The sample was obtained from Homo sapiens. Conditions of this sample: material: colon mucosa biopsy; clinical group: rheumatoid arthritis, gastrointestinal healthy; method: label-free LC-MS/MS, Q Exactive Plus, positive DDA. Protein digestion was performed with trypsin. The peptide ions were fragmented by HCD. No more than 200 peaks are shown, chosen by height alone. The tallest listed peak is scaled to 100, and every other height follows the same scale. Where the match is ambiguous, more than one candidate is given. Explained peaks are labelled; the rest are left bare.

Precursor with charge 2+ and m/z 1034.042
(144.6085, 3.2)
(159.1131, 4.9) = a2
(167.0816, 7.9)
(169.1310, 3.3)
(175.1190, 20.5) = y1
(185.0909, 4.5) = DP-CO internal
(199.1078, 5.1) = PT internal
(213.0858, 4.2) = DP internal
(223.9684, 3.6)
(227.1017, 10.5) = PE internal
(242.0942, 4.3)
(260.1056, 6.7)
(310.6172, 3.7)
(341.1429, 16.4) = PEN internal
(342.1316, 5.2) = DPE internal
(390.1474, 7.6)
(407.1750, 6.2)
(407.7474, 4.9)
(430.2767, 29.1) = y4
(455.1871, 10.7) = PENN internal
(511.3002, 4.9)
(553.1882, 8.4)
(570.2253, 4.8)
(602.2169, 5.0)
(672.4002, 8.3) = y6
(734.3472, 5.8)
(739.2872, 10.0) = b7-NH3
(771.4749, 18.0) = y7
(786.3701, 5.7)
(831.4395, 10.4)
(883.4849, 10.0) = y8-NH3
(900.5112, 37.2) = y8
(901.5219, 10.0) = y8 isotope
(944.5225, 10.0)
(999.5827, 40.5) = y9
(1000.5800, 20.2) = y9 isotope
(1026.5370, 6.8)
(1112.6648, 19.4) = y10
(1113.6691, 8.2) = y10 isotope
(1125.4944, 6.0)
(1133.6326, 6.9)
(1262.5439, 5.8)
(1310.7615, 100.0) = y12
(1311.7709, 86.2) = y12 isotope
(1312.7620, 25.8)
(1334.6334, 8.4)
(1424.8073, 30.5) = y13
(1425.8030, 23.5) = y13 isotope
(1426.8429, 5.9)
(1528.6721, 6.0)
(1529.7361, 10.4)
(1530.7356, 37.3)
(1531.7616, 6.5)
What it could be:
1. SVDPENNPTLVEVLEGVVR at M+1, 0.90
Modified residues: none
Molecular formula: C89H148N24O32
Theoretical neutral mass: 2065.0691 Da
Matched intensity: 70%
Bond coverage: 9 of 18
From protein: Transportin-3 (TNPO3, Q9Y5L0)
Observed mass: 2066.069 Da (M+1 peak)